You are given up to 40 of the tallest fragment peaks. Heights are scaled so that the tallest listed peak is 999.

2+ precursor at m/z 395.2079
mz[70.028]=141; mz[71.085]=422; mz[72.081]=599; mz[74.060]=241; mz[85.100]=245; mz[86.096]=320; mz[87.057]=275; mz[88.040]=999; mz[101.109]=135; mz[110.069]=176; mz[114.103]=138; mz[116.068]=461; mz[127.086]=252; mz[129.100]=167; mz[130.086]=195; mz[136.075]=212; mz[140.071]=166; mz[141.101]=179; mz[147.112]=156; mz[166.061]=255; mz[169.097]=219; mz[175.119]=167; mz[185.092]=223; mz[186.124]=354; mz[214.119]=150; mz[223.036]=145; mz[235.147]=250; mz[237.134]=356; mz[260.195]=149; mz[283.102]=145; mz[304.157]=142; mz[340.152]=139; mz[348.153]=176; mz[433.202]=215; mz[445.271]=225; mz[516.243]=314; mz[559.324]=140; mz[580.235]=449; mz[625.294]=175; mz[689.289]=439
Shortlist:
1. ETNGQIK, leaning, 80%
Fragment matches:
immonium T: 74.060
immonium L/I: 86.096
immonium N: 87.057
immonium K: 101.109
y1-NH3: 130.086
y1: 147.112
y2: 260.195
y4: 445.271
y5: 559.324
b6-H2O: 625.294

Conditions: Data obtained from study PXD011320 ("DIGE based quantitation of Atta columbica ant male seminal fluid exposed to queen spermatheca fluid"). Enzyme: trypsin. Instrument: 6550 iFunnel Q-TOF LC/MS.